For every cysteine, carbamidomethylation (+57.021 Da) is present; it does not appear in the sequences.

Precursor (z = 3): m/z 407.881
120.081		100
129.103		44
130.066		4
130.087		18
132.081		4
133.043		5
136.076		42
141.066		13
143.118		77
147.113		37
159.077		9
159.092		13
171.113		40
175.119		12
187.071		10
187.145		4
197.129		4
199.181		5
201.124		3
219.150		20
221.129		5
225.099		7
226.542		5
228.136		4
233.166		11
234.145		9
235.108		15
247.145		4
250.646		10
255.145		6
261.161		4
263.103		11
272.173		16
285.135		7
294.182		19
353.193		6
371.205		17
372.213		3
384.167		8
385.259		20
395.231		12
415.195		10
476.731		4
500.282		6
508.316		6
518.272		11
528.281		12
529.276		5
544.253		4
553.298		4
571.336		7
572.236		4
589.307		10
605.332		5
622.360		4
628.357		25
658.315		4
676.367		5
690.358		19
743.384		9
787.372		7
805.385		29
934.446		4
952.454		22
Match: VAVFDTAFHSK
Confidence: very strong
Modified residues: none
Molecular formula: C57H84N14O16
Theoretical neutral mass: 1220.6190 Da
From protein: Acetate kinase (ackA, H9UAT5)
Position in protein: 143-153
Species: Fervidobacterium pennivorans
Neutral mass: 1220.621 Da
Cleavage: one end was not made by the enzyme
What each peak is:
- imm F, 120.081
- y1-H2O, 129.103
- y1-NH3, 130.087
- a2, 143.118
- y1, 147.113
- b2, 171.113
- VF-CO internal, 219.150
- HS internal, 225.099
- y2, 234.145
- FD-CO internal, 235.108
- VF internal, 247.145
- FD internal, 263.103
- FH internal, 285.135
- y3-H2O, 353.193
- y3, 371.205
- y8++, 476.731
- y4, 518.272
- y5, 589.307
- y6, 690.358
- y7-H2O, 787.372
- y7, 805.385
- y8-H2O, 934.446
- y8, 952.454

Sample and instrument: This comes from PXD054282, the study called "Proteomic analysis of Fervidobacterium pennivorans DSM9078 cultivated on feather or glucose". The sample comes from Fervidobacterium pennivorans DSM 9078. Sample details: strain: DSM 9078; genome: CP003260. The peptides come from proteins digested with trypsin. The experiment used Orbitrap Exploris 480 as its mass spectrometer.